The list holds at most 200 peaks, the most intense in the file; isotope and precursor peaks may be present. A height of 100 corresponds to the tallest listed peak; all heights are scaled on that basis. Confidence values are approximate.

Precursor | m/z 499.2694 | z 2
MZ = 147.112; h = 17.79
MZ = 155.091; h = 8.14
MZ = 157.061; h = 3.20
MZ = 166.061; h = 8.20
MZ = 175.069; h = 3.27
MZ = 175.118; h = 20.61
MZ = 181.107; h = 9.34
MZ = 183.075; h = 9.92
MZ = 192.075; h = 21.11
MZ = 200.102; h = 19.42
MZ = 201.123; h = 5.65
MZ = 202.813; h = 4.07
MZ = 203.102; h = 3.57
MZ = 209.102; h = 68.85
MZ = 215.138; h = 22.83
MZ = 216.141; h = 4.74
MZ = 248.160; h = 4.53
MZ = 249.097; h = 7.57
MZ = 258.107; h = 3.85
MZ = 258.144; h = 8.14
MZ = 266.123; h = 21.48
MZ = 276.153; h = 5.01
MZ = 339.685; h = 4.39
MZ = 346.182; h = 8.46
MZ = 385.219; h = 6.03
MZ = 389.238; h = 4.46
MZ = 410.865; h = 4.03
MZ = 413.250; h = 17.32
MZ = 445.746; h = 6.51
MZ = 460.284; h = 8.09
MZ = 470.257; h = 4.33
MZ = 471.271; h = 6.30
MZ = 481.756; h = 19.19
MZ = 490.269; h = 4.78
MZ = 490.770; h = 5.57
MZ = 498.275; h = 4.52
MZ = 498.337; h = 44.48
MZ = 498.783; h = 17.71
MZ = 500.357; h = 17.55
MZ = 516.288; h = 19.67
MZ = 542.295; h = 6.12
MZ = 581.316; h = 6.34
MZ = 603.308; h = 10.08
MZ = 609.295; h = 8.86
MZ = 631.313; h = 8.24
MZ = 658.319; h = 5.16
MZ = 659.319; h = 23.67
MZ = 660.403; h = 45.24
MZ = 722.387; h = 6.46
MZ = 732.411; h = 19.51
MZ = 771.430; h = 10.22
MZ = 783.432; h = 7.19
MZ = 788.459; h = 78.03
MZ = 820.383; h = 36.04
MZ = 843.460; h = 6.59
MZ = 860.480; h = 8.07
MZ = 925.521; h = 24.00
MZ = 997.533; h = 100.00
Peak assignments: 147.11 is y1+, 249.10 is b2-NH3+, 258.14 is y2-H2O+, 266.12 is b2+, 276.15 is y2+, 389.24 is y3+, 609.30 is b5+, 722.39 is b6+, 732.41 is y6+, 997.53 is p+
Candidate: HQTLELEK (probable)
Modifications: none
Formula: C43H72N12O15
Calculated monoisotopic mass: 996.5240 Da
Intensity explained: 22%
Cleavages seen: 4 of 7
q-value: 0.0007
Observed mass: 996.524 Da
Order not fixed by the main ion series: H1-Q2, T3-E5

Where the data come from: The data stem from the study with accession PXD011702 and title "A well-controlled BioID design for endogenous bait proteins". Taxonomy: Homo sapiens. Experimental condition: strain: HCT116; material: cells; treatment: doxorubicin and biotin; dose: doxorubicin 1 µM; biotin 50 µM; time: 24 h; medium: McCoy's 5A with dialyzed FBS; extract: streptavidin enrichment of biotinylated proteins. Proteins were subjected to digestion with trypsin. The mass spectrometer was Q Exactive. The peak lists were processed by MaxQuant, which moves fragments of known charge to their 1+ m/z.